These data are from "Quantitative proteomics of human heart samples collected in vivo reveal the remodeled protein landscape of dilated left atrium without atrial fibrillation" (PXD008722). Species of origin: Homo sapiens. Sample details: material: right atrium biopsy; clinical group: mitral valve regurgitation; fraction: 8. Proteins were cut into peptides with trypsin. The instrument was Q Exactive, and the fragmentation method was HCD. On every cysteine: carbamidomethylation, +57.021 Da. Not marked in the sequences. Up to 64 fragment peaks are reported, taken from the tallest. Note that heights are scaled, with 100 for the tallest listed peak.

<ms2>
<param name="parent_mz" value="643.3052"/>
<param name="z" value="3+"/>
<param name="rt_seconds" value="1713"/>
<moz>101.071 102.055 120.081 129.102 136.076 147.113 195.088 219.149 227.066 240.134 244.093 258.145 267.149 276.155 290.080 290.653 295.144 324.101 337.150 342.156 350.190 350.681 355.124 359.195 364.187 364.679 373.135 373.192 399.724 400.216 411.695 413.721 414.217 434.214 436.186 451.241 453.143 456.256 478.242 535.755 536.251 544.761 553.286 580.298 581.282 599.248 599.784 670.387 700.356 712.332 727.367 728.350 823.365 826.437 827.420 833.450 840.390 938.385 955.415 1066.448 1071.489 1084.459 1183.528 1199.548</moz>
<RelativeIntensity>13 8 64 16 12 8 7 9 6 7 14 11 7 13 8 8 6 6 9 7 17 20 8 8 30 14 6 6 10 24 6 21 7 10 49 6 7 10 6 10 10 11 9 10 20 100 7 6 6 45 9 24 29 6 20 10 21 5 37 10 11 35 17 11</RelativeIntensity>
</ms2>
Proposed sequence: QKGHFFVEDQIYCEK (near certain)
Modifications: only the fixed ones; Theoretical neutral mass: 1926.8934 Da; Error: +0.2 ppm; Matched intensity: 85%; Bonds covered: 10 of 14; From protein: PDZ and LIM domain protein 1 (PDLIM1, O00151); Residues: 295-309; Taxon: Homo sapiens; Stretches of unproven order: Q1-H4
Fragment ions:
* 101.071 = a1
* 102.055 = imm E
* 120.081 = b2-H2O(2+)
* 129.102 = y1-H2O
* 136.076 = imm Y
* 147.113 = y1
* 195.088 = internal GH
* 240.134 = b2-NH3
* 244.093 = internal DQ
* 258.145 = y2-H2O
* 267.149 = internal FF-CO
* 276.155 = y2
* 290.080 = internal CE
* 290.653 = b5-H2O(2+)
* 295.144 = internal FF
* 324.101 = internal YC
* 342.156 = internal GHF
* 355.124 = internal EDQ-H2O
* 364.187 = b6-H2O(2+)
* 364.679 = b6-NH3(2+)
* 373.135 = internal EDQ
* 373.192 = b6(2+)
* 411.695 = y6-H2O(2+)
* 413.721 = b7-H2O(2+)
* 414.217 = b7-NH3(2+)
* 434.214 = b4-NH3
* 436.186 = y3
* 451.241 = b4
* 453.143 = internal YCE
* 478.242 = b8-H2O(2+)
* 535.755 = b9-H2O(2+)
* 536.251 = b9-NH3(2+)
* 544.761 = b9(2+)
* 580.298 = b5-H2O
* 581.282 = b5-NH3
* 599.248 = y4
* 599.784 = b10-H2O(2+)
* 712.332 = y5
* 727.367 = b6-H2O
* 728.350 = b6-NH3
* 823.365 = y6-NH3
* 826.437 = b7-H2O
* 827.420 = b7-NH3
* 840.390 = y6
* 938.385 = y7-NH3
* 955.415 = y7
* 1066.448 = y8-H2O
* 1071.489 = b9-NH3
* 1084.459 = y8
* 1183.528 = y9
* 1199.548 = b10-NH3